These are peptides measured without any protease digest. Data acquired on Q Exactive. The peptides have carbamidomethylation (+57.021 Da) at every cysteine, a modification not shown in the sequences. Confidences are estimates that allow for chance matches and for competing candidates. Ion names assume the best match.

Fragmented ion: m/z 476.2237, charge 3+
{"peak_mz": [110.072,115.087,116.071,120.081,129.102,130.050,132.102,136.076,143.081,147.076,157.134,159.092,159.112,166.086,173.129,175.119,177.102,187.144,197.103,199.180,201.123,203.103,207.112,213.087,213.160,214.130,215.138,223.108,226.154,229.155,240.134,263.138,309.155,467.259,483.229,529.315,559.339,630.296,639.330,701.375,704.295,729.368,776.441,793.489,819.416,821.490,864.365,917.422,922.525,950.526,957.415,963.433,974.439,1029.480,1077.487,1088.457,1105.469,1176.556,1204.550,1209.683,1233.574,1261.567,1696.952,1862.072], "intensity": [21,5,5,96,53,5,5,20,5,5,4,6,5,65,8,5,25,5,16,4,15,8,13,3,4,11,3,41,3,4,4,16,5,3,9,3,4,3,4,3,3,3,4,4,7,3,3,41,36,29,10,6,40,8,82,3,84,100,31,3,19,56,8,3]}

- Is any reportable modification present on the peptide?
  No reportable modification.

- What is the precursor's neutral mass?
  1425.649 Da, where the mass equals 3 times (m/z − 1.00728).

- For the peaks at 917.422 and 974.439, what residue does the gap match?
  A difference of 57.017 is observed; it matches glycine (G), residue mass 57.021.

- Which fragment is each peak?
  Imm-F 120.081, Imm-Y 136.076, y1 166.086, b2-NH3 197.103, b2 214.130, y2 223.108, b5 483.229, b6 639.330, int(PGDRYD) 704.295, b8 917.422, b9-NH3 957.415, b9 974.439, a10 1077.487, b10-NH3 1088.457, b10 1105.469, a11 1176.556, b11 1204.550, a12 1233.574, b12 1261.567

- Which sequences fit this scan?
  - GRPGDRYDGMVGF | confident, 99%

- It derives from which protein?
  Heterogeneous nuclear ribonucleoprotein K (Hnrnpk, P61979), residues 327 to 339.